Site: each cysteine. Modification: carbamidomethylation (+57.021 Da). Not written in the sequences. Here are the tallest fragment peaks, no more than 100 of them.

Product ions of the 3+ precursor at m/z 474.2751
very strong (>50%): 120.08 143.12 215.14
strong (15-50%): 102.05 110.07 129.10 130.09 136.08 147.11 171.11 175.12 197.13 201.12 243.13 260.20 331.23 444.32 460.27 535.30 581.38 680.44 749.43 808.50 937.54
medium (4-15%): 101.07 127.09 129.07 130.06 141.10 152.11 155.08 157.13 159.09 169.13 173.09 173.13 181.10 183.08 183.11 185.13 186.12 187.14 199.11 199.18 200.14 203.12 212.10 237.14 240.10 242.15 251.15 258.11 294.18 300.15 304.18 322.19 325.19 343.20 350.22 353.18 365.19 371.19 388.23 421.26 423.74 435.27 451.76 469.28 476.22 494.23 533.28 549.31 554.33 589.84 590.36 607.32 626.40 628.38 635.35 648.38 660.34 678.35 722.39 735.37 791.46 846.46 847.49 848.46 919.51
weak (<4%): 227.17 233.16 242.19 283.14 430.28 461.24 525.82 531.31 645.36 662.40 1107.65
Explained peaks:
imm. Q: 101.07
imm. E: 102.05
imm. H: 110.07
y1-18: 129.10
y1-17: 130.09
y1: 147.11
a2: 215.14
int EAG-18: 240.10
int AGL: 242.15
y2-18: 242.19
b2: 243.13
int EAG: 258.11
y2: 260.20
int GLE: 300.15
int HLA: 322.19
y3: 331.23
a4: 343.20
int VHL: 350.22
b4-18: 353.18
int QVH: 365.19
b4: 371.19
int VHLA: 421.26
int HLAL: 435.27
y4: 444.32
y8-18(2+): 460.27
y8(2+): 469.28
int EQVH: 494.23
y9(2+): 525.82
y10(2+): 554.33
y5: 581.38
y11(2+): 589.84
y12-18(2+): 645.36
y6: 680.44
y7: 808.50
y8: 937.54
y10: 1107.65
Candidate: LEAGLEQVHLALK
ID confidence: 99%
Modifications: none
Chemical formula: C64H109N17O19
Theoretical neutral mass: 1419.8086 Da
Matched intensity: 49%
Bonds covered: 11 of 12
Protein: Dysferlin (DYSF, O75923)
Location: 685-697

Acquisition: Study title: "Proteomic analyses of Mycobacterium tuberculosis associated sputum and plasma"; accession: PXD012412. The study covers Mycobacterium tuberculosis and Homo sapiens. Recorded for this sample: extract: FASP tryptic digest. Proteolysis was carried out with trypsin. The spectra come from Q Exactive, and fragmentation was by HCD.